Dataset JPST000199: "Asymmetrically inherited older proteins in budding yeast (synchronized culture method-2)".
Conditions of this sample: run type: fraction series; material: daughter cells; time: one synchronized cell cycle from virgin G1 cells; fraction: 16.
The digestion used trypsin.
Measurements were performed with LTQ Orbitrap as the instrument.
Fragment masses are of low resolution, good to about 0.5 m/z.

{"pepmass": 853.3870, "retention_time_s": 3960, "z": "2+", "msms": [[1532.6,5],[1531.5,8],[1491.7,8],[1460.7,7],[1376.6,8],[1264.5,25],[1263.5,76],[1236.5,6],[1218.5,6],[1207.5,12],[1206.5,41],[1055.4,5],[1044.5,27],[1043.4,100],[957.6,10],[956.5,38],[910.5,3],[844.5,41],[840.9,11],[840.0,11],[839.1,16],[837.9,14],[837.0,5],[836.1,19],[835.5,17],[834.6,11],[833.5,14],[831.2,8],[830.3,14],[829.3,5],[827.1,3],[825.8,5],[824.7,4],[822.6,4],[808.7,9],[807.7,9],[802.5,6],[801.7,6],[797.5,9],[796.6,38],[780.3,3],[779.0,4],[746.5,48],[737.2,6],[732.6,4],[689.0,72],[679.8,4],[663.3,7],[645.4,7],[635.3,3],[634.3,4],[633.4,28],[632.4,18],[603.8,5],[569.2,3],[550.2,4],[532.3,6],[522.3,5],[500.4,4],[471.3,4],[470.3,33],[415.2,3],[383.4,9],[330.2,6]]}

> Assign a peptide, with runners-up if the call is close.
ITDLGYSC(cam)YYSHAR - high, 99%

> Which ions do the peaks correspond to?
330.2 b3, 383.4 y3, 415.2 a4, 470.3 y4, 471.3 y4 M+1, 500.4 b5, 522.3 y8++, 603.8 y9++, 632.4 y10++, 633.4 y5, 634.3 y5 M+1, 645.4 b6-H2O, 663.3 b6, 689.0 y11++, 732.6 b7-H2O, 746.5 y12++, 796.6 y6, 797.5 y6 M+1, 844.5 prec-H2O++, 910.5 b8, 956.5 y7, 957.6 y7 M+1, 1043.4 y8, 1044.5 y8 M+1, 1055.4 b9-H2O, 1206.5 y9, 1207.5 y9 M+1, 1218.5 b10-H2O, 1236.5 b10, 1263.5 y10, 1264.5 y10 M+1, 1376.6 y11, 1460.7 b12, 1491.7 y12, 1531.5 b13, 1532.6 b13 M+1

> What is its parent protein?
ATP-dependent RNA helicase DHH1 (DHH1, P39517), residues 303 to 316.

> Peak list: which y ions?
y3, y4, y5, y6, y7, y8, y9, y10, y11 and y12.

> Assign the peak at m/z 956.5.
It is y7 at m/z 956.5: the last 7 residues (CYYSHAR), charge 1+.

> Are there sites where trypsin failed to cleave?
No missed sites.